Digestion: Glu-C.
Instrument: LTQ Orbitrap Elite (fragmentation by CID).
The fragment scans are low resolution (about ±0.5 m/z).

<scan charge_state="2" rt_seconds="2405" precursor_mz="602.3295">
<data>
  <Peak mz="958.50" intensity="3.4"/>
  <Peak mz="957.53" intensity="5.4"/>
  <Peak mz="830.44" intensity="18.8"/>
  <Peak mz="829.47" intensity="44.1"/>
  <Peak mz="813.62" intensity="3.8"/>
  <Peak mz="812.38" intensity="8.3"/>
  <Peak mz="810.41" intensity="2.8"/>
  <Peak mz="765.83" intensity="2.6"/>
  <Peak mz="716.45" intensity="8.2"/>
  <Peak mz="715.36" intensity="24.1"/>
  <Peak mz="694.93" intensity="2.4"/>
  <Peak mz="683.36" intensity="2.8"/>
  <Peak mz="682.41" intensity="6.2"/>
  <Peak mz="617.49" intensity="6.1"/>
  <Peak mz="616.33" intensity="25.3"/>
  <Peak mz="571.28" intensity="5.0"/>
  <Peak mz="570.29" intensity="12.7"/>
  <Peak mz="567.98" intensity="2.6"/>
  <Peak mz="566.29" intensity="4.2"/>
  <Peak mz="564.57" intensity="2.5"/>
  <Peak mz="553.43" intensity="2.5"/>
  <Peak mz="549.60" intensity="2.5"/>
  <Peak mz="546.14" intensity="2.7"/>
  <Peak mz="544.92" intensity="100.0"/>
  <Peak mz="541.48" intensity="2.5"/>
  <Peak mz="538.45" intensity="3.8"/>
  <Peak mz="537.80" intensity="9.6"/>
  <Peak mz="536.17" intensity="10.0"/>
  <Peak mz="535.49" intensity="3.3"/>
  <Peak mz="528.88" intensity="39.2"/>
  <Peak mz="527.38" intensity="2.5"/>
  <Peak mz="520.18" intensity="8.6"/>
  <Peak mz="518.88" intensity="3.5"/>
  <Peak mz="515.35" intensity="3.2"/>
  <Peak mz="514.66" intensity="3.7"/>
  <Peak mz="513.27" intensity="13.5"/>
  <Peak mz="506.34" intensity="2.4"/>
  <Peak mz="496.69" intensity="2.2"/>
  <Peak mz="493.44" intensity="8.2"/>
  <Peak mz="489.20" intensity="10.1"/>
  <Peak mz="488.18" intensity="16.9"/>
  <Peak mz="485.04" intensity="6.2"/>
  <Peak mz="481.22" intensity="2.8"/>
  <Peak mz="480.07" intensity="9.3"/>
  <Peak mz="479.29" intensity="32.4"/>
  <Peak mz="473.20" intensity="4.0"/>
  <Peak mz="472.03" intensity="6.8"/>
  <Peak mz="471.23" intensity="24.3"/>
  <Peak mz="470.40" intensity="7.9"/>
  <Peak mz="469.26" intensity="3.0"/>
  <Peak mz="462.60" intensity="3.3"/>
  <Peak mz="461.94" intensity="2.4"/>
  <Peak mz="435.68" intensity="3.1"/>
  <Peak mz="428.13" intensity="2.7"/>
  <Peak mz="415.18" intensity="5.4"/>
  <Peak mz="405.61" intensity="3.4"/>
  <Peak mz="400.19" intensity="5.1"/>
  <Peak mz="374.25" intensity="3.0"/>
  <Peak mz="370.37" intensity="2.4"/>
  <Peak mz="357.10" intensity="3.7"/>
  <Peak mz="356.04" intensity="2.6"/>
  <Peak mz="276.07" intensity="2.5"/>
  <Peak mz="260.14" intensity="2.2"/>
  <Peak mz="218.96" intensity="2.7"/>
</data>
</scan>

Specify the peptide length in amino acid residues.
10 amino acid residues.

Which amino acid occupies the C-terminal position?
E, glutamate.

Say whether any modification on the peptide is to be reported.
Modifications to report: none.

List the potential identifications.
DMKNVKRLAE
Posterior probability: 99%

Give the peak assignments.
357.10 = b3-18 | 415.18 = y7^2 | 471.23 = y4-17 or b4-18 | 479.29 = y8^2 | 488.18 = y4 | 489.20 = b4 | 493.44 = b8^2 | 528.88 = b9^2 | 544.92 = y9^2 | 570.29 = b5-18 | 616.33 = y5 | 617.49 = y5 iso1 | 715.36 = y6 | 716.45 = y6 iso1 | 812.38 = y7-17 | 829.47 = y7 | 830.44 = y7 iso1

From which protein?
Uncharacterized hydrolase C25B8.12c (SPAC25B8.12c, Q9UTA6), residues 136 to 145.